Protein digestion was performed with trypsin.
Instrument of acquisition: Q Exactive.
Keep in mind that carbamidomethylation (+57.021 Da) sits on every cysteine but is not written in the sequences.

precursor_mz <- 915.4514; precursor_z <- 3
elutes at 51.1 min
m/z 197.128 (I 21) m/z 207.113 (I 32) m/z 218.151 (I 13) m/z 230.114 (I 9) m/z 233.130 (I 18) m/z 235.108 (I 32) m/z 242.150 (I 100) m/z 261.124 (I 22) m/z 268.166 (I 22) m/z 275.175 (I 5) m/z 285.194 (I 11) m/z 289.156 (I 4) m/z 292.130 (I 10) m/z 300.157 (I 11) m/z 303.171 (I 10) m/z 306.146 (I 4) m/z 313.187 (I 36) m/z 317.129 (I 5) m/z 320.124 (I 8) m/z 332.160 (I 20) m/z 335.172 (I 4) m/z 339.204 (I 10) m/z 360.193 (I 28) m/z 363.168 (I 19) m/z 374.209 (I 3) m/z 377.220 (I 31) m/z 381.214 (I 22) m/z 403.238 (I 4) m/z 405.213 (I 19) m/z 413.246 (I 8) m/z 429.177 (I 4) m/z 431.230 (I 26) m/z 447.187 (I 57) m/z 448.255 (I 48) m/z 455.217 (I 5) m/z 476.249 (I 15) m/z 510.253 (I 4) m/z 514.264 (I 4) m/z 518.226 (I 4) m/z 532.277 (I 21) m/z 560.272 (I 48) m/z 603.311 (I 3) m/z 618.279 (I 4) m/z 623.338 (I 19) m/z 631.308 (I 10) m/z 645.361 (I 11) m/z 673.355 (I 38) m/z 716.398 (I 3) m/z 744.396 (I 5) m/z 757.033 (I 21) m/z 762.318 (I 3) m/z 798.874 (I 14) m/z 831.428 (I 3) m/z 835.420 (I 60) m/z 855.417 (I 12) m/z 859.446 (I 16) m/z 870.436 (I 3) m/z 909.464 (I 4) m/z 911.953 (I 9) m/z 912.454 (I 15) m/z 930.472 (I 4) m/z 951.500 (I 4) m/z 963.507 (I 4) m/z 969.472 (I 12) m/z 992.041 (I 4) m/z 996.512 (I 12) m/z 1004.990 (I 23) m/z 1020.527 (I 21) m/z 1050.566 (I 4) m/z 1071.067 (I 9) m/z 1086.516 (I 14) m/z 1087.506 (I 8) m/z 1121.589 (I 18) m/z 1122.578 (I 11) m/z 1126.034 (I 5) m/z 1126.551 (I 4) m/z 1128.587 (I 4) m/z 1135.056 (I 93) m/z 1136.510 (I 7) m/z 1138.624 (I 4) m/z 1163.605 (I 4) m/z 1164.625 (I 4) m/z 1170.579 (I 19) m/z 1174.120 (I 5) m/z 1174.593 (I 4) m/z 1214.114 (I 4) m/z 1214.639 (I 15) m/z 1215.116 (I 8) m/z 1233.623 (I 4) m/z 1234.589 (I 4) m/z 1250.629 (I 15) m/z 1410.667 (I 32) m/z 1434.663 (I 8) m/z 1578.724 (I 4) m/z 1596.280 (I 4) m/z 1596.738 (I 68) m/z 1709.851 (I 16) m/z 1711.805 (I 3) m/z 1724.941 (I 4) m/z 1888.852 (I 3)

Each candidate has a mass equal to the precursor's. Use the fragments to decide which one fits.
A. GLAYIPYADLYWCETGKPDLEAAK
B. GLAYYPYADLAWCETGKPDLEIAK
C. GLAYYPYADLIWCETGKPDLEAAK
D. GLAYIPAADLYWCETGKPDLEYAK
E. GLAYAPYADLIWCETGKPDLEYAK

Option E. Matching b and y ions: 4 for A, 4 for B, 4 for C, 15 for D and 23 for E.

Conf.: firm
Peak labels:
* 242.150 = b3
* 1135.056 = y19++
* 1596.738 = y13
* 835.420 = y7
* 447.187 = internal PYAD
* 560.272 = internal PYADL
* 448.255 = a5
* 673.355 = internal PYADLI
* 207.113 = internal AY-CO
* 235.108 = internal AY
* 1410.667 = y12
* 377.220 = a4
* 1004.990 = y17++
* 381.214 = y3
* 261.124 = internal PY
* 1020.527 = y9
* 332.160 = internal YAP
* 1170.579 = y20++
* 405.213 = b4
* 623.338 = y5
* 233.130 = internal PY-CO
* 1121.589 = y10
* 1709.851 = y14
* 1250.629 = y11
* 476.249 = b5
* 912.454 = y15++ isotope
* 798.874 = y13++
* 1086.516 = y18++
* 218.151 = y2
* 855.417 = y14++
* 969.472 = y16++
* 300.157 = internal ADL
* 303.171 = y5-H2O++
* 911.953 = y15++
* 455.217 = internal PDLE
* 1126.034 = y19-H2O++
* 618.279 = internal PDLEY
* 963.507 = y8
* 1578.724 = y13-H2O
* 1126.551 = y19-NH3++
* 306.146 = internal AYA
* 510.253 = y4
* 1233.623 = y11-NH3